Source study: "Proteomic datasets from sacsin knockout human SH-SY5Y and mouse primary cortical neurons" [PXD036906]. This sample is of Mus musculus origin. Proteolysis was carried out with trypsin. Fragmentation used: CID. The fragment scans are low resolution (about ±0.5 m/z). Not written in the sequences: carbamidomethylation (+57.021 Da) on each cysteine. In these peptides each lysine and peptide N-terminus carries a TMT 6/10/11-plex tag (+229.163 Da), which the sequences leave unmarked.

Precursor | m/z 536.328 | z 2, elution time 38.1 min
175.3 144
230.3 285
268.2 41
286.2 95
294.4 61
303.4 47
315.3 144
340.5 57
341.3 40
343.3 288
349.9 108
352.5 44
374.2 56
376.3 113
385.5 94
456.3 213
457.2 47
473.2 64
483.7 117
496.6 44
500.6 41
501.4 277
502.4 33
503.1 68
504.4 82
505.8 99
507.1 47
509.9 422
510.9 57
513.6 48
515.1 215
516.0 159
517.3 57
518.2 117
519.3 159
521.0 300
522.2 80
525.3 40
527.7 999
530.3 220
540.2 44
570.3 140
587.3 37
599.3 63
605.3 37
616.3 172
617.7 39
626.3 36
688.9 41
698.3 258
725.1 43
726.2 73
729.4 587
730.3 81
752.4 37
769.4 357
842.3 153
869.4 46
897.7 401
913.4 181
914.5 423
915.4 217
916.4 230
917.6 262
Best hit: ILNQAQR - 0.98
Modified residues: only the fixed ones
Calculated mass: 1070.6399 Da
Share of listed intensity explained: 43%
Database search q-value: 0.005
Protein's organism: Mus musculus
Measured neutral mass: 1070.641 Da
What each peak is:
175.3 144 y1
230.3 285 ?
268.2 41 ?
286.2 95 y2-NH3
294.4 61 ?
303.4 47 ?
315.3 144 a1
340.5 57 ?
341.3 40 ?
343.3 288 b1
349.9 108 ?
352.5 44 ?
374.2 56 y3
376.3 113 ?
385.5 94 ?
456.3 213 b2
457.2 47 b2 M+1
473.2 64 ?
483.7 117 ?
496.6 44 ?
500.6 41 ?
501.4 277 ?
502.4 33 ?
503.1 68 ?
504.4 82 ?
505.8 99 ?
507.1 47 ?
509.9 422 ?
510.9 57 ?
513.6 48 ?
515.1 215 ?
516.0 159 ?
517.3 57 ?
518.2 117 ?
519.3 159 ?
521.0 300 ?
522.2 80 ?
525.3 40 ?
527.7 999 prec-H2O++
530.3 220 ?
540.2 44 ?
570.3 140 b3
587.3 37 ?
599.3 63 y5-NH3
605.3 37 ?
616.3 172 y5
617.7 39 ?
626.3 36 ?
688.9 41 ?
698.3 258 b4
725.1 43 ?
726.2 73 ?
729.4 587 y6
730.3 81 y6 M+1
752.4 37 b5-NH3
769.4 357 b5
842.3 153 ?
869.4 46 ?
897.7 401 b6
913.4 181 ?
914.5 423 ?
915.4 217 ?
916.4 230 ?
917.6 262 ?